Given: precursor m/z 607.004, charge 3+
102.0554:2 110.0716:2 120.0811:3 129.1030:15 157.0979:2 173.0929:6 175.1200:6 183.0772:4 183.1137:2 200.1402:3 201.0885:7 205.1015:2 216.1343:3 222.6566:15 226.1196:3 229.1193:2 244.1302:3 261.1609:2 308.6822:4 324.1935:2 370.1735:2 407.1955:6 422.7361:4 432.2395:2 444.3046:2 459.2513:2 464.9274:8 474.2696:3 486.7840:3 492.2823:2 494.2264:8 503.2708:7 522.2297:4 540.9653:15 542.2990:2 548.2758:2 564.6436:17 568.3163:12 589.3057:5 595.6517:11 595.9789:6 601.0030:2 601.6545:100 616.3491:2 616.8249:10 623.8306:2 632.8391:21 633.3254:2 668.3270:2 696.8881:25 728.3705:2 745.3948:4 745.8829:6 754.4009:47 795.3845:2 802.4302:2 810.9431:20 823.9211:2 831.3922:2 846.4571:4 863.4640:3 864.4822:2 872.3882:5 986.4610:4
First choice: QVLFVPTGNPPHKQEK 60% or none of these 40%
Neutral mass: 1817.990 Da
What each peak is: 863.4640 y7, 432.2395 y7++, 616.8249 y11++, 129.1030 y1-H2O, 846.4571 y7-NH3, 324.1935 b3-NH3, 200.1402 a2, 601.0030 prec-H2O+++, 102.0554 E immonium, 110.0716 H immonium, 120.0811 F immonium

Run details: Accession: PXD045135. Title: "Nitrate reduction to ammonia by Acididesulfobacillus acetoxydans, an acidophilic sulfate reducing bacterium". The sample derives from Acididesulfobacillus acetoxydans. Enzyme: trypsin. MS/MS on Orbitrap Exploris 480, fragmentation by HCD.